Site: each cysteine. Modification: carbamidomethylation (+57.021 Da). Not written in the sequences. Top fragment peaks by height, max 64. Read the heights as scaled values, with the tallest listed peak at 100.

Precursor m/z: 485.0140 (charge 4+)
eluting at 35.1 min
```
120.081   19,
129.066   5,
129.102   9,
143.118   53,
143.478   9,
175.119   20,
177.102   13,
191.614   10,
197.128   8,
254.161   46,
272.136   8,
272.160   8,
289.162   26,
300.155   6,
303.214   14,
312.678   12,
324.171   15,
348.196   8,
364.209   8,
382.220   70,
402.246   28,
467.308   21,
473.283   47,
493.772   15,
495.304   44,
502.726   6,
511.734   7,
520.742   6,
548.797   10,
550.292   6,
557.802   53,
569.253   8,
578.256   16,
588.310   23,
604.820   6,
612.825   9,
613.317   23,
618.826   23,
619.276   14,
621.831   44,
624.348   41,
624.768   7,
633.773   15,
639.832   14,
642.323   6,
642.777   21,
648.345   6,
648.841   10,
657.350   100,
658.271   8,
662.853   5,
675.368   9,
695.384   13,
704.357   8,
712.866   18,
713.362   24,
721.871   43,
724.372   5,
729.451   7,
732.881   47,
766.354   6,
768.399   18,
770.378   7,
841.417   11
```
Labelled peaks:
y1 +R 175.119
y2 +N 289.162
y3 +L 402.246
y4 +A 473.283
y5 +D 588.310
y8++ +REL 493.772
y9++ +Q 557.802
y10++ +Q 621.831
y11++ +A 657.350
y12++ +E 721.871
b2 +RP 254.161
b3 +Q 382.220
b3++ 191.614
b4 +I 495.304
b5 +E 624.348
b5++ 312.678
b6 +A 695.384
b6++ 348.196
b10++ 618.826
b11++ +L 675.368
b12++ +D 732.881
b13++ +A 768.399
b14+++ +L 550.292
y2-NH3 272.136
y9-H2O++ 548.797
y10-H2O++ 612.825
y10-NH3++ 613.317
y11-H2O++ 648.345
y11-NH3++ 648.841
y12-H2O++ 712.866
y12-NH3++ 713.362
b3-H2O 364.209
b12-NH3++ 724.372
a4 467.308
int(LDA) 300.155
Leading candidate: RPQIEAQQRELDALNR
P(correct): 99%
Modifications: none | Precursor error: +1.6 ppm | Backbone bonds with an ion: 13 of 15 | Order taken from the database: R1-P2, R9-E10

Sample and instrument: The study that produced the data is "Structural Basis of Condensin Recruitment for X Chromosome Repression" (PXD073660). Organism of origin: Caenorhabditis elegans. Experimental condition: treatment: BS3 cross-linking; dose: 0.5 mM BS3; extract: in-gel trypsin digest of cross-linked bands. Digestion enzyme: trypsin. Instrument: Orbitrap Ascend.